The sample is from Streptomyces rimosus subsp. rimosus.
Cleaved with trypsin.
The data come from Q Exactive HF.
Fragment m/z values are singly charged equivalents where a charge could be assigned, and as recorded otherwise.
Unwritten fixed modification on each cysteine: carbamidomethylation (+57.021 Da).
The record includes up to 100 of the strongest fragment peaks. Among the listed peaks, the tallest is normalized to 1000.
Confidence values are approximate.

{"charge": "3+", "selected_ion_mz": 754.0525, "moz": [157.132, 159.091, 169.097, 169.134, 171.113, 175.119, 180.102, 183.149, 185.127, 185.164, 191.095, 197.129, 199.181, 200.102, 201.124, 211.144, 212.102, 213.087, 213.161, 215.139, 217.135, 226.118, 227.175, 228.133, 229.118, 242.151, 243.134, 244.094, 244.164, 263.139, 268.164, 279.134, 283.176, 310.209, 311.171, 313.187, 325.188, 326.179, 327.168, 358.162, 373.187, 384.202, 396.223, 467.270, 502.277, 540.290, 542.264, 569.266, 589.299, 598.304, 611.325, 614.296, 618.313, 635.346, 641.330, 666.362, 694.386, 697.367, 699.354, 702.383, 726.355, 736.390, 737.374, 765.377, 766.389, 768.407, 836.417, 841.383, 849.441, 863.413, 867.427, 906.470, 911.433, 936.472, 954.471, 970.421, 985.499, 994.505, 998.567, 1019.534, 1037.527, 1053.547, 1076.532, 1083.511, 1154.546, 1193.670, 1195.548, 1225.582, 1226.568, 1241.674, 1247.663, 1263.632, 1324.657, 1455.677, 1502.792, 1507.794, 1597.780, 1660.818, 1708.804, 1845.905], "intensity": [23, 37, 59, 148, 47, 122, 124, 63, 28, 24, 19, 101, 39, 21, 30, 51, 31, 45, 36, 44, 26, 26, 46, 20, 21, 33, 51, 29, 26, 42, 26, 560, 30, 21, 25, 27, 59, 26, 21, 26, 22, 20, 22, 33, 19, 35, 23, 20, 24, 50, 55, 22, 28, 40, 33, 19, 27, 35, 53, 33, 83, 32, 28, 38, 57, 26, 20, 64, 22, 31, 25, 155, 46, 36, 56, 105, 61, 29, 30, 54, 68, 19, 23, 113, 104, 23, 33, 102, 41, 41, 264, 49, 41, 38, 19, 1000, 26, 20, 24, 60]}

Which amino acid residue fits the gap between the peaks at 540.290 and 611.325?
A difference of 71.035 is observed; it matches alanine (A), residue mass 71.037.

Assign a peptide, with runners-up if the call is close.
AVPAPVQAAMVAALEDDAHVER - firm

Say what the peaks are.
y1 at 175.119, y9 at 1083.511, y8 at 970.421, y10 at 1154.546, y11 at 1225.582, y6 at 726.355, y7 at 841.383, y5 at 611.325, b2 at 171.113, y12 at 1324.657, y13 at 1455.677, y4 at 540.290, y16++ at 863.413, b3 at 268.164, y15 at 1597.780, y16-NH3 at 1708.804, y9++ at 542.264, y10-NH3++ at 569.266

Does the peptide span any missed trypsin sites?
None.